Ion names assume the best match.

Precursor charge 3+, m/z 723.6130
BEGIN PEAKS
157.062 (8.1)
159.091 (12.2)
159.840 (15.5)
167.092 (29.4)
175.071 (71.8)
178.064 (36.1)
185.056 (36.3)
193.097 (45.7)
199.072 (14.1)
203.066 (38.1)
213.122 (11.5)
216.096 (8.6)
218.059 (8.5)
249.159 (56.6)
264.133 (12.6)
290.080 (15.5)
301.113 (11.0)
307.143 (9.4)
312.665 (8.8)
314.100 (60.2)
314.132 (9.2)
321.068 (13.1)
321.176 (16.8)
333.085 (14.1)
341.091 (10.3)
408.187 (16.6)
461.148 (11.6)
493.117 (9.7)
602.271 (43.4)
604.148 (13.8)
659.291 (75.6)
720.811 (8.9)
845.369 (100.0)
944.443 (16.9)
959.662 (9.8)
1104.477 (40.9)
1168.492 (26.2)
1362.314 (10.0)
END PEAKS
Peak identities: 408.187 y3 +C(+57.02)TK, 602.271 y4 +H(+57.02), 659.291 y5 +G, 845.369 y6 +W, 944.443 y7 +V, 1104.477 y8 +C(+57.02), 203.066 b2 +DS, 185.056 b2-H2O, 314.100 b3-H2O, 175.071 a2, 218.059 internal C(+57.02)G, 290.080 internal EC(+57.02), 301.113 internal GDQ, 321.068 internal C(+57.02)C(+57.02), 333.085 internal C(+57.02)GD, 461.148 internal C(+57.02)GDQ, 493.117 internal C(+57.02)C(+57.02)GD, 159.091 immonium W
Match: DSEC(+57.02)C(+57.02)GDQLC(+57.02)VWGH(+57.02)C(+57.02)TK (possible, 40%)
Measured neutral mass: 2167.817 Da

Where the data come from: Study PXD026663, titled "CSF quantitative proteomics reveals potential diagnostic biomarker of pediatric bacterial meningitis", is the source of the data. The specimen is from Homo sapiens. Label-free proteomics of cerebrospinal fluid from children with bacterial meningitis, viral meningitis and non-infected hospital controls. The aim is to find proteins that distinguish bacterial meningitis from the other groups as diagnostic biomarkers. Experimental condition: material: cerebrospinal fluid. The protease here was trypsin. Tandem mass spectra were obtained on Q Exactive. The peak lists were processed by MaxQuant, which moves fragments of known charge to their 1+ m/z.